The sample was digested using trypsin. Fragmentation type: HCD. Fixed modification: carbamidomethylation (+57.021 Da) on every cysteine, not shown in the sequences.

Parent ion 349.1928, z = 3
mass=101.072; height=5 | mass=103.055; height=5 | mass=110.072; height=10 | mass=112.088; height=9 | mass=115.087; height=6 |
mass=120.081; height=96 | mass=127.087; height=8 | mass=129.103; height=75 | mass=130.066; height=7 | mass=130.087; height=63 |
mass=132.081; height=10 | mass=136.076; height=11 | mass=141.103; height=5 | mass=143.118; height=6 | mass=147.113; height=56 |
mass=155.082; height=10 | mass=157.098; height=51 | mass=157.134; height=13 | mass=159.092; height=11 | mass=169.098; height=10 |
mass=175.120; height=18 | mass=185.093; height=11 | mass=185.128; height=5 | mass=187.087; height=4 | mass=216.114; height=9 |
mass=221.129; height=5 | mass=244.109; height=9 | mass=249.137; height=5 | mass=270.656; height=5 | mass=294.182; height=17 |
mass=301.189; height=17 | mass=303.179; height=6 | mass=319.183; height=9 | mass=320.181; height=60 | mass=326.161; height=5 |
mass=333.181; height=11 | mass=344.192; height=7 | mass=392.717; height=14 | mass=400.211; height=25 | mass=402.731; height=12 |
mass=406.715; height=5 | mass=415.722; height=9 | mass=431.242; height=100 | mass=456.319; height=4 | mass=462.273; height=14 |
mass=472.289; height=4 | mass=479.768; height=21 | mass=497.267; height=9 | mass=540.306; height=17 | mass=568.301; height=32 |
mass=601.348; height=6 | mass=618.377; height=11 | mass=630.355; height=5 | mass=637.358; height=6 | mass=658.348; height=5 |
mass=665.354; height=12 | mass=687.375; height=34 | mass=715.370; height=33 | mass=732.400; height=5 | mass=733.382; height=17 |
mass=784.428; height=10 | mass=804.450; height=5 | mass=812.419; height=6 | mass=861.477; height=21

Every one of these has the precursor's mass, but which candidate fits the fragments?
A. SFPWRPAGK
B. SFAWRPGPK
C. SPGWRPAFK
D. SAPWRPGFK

The answer is C. Per candidate, the matched b and y ions number 2 for A, 3 for B, 10 for C and 3 for D.

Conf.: 99%
Fragment ions:
112.088 → immonium R-17
120.081 → immonium F
127.087 → PG-28 internal
129.103 → y(1)-18
130.087 → y(1)-17
141.103 → PA-28 internal
147.113 → y(1)
155.082 → PG internal
157.098 → a(2)
159.092 → immonium W
169.098 → PA internal
185.093 → b(2)
216.114 → GW-28 internal
244.109 → GW internal
294.182 → y(2)
320.181 → y(8)^3+
400.211 → GWR internal
402.731 → y(6)^2+
431.242 → y(7)^2+
462.273 → y(4)
479.768 → y(8)^2+
497.267 → PGWR internal
601.348 → y(5)-17
618.377 → y(5)
665.354 → PGWRPA internal
804.450 → y(6)
861.477 → y(7)